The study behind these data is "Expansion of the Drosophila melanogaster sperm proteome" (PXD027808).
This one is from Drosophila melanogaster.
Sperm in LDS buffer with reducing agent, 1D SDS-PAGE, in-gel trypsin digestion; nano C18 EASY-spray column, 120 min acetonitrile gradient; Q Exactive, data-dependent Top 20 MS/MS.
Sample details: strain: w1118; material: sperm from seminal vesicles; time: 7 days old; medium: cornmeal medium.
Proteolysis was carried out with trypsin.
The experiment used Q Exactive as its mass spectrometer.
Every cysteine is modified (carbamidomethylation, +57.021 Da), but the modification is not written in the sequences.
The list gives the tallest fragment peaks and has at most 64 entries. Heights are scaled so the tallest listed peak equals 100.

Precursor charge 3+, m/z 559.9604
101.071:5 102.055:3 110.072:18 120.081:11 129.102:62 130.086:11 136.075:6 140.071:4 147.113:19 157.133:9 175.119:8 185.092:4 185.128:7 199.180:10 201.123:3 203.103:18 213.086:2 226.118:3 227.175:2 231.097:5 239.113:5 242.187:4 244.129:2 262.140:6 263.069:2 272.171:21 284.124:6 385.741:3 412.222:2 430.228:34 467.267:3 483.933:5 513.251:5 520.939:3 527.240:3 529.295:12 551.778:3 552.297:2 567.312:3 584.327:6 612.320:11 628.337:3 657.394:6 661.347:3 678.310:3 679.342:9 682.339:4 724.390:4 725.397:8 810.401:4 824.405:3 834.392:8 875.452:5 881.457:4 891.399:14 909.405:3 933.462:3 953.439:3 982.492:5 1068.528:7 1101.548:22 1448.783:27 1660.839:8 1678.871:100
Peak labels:
147.113 → y1 +K
262.140 → y2 +D
430.228 → y4 +PA
529.295 → y5 +V
657.394 → y6 +K
385.741 → y7++ +L
724.390 → y13++
231.097 → b2 +TE
129.102 → y1-H2O
130.086 → y1-NH3
244.129 → y2-H2O
412.222 → y4-H2O
213.086 → b2-H2O
203.103 → a2
284.124 → internal PAD
102.055 → E immonium
120.081 → F immonium
Top candidate: TEKDTFGELKVPADK (firm)
Monoisotopic mass: 1676.8621 Da
Precursor error: -1.6 ppm
Explained intensity: 34%
Backbone bonds with an ion: 7 of 14
Protein match: fumarate hydratase (Fum2, Q9W3X5)
Species: Drosophila melanogaster
Order taken from the database: T1-E2, K3-E8, P12-A13